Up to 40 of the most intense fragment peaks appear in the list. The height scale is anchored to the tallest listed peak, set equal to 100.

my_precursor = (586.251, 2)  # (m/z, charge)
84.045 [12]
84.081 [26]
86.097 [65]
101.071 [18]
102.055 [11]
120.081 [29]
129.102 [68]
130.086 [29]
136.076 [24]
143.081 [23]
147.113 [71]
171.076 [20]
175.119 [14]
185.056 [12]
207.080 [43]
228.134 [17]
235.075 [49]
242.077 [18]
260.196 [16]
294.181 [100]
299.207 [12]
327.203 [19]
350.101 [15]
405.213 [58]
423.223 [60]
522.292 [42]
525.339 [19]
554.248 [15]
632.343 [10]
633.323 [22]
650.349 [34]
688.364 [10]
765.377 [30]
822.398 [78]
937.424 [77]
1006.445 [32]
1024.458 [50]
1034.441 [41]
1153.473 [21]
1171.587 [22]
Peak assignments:
- 147.113: y1 +K
- 294.181: y2 +F
- 423.223: y3 +E
- 522.292: y4 +V
- 650.349: y5 +Q
- 765.377: y6 +D
- 822.398: y7 +G
- 937.424: y8 +D
- 1024.458: y9 +S
- 235.075: b2 +M(ox)S
- 350.101: b3 +D
- 129.102: y1-H2O
- 130.086: y1-NH3
- 405.213: y3-H2O
- 632.343: y5-H2O
- 633.323: y5-NH3
- 1006.445: y9-H2O
- 171.076: b2-CH4SO
- 207.080: a2
- 554.248: parent-CH4SO^2+
- 228.134: QV internal
- 84.045: immonium E-H2O
- 84.081: immonium K-NH3
- 101.071: immonium Q
- 102.055: immonium E
- 120.081: immonium F
Interpretation: M(ox)SDGDQVEFK [99%]
Calculated monoisotopic mass: 1170.4863 Da; Matched intensity: 76%; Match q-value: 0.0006; Neutral mass: 1170.487 Da; Specificity: one end was not made by the enzyme; Stretches of unproven order: none

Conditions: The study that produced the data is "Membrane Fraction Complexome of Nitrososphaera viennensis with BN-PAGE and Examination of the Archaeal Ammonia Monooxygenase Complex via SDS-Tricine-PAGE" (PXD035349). Sample from Nitrososphaera viennensis EN76. The sample: strain: EN76; material: membrane fraction; medium: freshwater medium with ammonium chloride and pyruvate; setting: continuous bioreactor culture; extract: n-dodecyl-beta-D-maltoside solubilised membrane proteins, gel bands. Digestion was done with trypsin. Data acquired on Q Exactive HF. Charge deconvolution was applied to those fragments whose charge was readable.